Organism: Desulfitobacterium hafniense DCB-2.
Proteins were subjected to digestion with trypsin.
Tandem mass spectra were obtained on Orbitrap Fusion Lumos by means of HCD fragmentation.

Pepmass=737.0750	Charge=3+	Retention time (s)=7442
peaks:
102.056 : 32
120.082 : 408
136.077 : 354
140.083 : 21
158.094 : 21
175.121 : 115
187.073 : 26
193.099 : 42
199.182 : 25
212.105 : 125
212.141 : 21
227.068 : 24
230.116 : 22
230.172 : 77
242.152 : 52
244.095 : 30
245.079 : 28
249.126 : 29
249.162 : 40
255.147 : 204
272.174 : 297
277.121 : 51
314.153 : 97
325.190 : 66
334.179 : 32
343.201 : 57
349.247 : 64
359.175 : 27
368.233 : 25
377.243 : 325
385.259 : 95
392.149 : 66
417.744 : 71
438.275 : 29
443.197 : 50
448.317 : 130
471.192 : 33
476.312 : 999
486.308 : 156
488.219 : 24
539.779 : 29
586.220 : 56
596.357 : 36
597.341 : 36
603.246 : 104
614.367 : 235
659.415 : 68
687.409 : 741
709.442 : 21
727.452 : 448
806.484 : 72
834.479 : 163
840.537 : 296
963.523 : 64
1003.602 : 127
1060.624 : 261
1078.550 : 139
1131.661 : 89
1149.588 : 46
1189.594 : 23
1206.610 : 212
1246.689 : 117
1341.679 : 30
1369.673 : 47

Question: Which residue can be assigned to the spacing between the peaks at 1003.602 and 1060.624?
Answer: Between the peaks lies a gap of 57.022, matching glycine (G), for which the residue mass is 57.021.

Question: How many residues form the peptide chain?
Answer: It contains 17 residues.

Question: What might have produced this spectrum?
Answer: (tmt)-FVPNFEDAGYILQTLPR
Confidence: 0.99

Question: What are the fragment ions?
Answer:
mz,ion
102.056,imm. E
120.082,imm. F
136.077,imm. Y
158.094,y1-NH3
175.121,y1
187.073,internal DA
212.105,internal PN
227.068,internal ED-H2O
230.116,internal QT
230.172,tag ion
242.152,internal LQ
244.095,internal DAG
245.079,internal ED
249.126,internal FE-CO
255.147,y2-NH3
272.174,y2
277.121,internal FE
325.190,internal LQT-H2O
334.179,internal GYI
343.201,internal LQT
349.247,a1
359.175,internal PNF
368.233,y3-NH3
377.243,b1
385.259,y3
392.149,internal FED
448.317,a2
476.312,b2
486.308,y4
488.219,internal PNFE
596.357,y5-H2O
597.341,y5-NH3
603.246,internal PNFED
614.367,y5
659.415,a4
687.409,b4
709.442,y6-H2O
727.452,y6
806.484,a5
834.479,b5
840.537,y7
963.523,b6
1003.602,y8
1060.624,y9
1078.550,b7
1131.661,y10
1149.588,b8
1189.594,b9-NH3
1206.610,b9
1246.689,y11
1341.679,a10
1369.673,b10

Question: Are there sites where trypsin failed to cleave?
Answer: No, none.

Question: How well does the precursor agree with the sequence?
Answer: The calculated m/z equals 737.0667; accordingly, the error equals +11.3 ppm.

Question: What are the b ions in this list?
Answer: b1, b2, b4, b5, b6, b7, b8, b9 and b10.

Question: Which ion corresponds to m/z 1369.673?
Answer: You are looking at b10 at m/z 1369.673, which corresponds to the first 10 residues (FVPNFEDAGY), charge 1+.